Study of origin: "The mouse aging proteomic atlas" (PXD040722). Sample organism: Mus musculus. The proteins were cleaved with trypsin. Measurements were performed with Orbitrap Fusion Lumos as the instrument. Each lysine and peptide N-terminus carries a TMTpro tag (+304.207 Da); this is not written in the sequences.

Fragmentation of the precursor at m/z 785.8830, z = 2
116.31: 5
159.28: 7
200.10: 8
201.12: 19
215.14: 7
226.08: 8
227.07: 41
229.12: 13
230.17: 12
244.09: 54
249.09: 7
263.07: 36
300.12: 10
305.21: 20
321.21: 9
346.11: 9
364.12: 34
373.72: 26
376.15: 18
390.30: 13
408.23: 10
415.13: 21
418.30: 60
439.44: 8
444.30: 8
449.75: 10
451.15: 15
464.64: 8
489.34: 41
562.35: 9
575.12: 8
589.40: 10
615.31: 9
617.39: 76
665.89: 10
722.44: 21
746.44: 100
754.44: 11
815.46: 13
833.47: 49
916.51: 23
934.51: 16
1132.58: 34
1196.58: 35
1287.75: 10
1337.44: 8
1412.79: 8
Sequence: LAQESTM(ox)DIEN 99%
Calculated mass: 1569.7517 Da | Mass error: -0.2 ppm | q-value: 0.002
Labelled peaks: 746.44 is b4, 617.39 is b3, 418.30 is b1, 244.09 is y2-18, 833.47 is b5, 489.34 is b2, 263.07 is internal M(ox)D, 1196.58 is b8, 1132.58 is b8-64, 364.12 is internal TM(ox)D, 916.51 is b6-18, 305.21 is cleaved tag, 201.12 is internal DI-28, 376.15 is internal M(ox)DI, 934.51 is b6, 451.15 is internal STM(ox)D, 815.46 is b5-18, 390.30 is a1, 229.12 is internal DI, 589.40 is a3, 346.11 is internal TM(ox)D-18, 200.10 is internal AQ, 249.09 is internal TM(ox)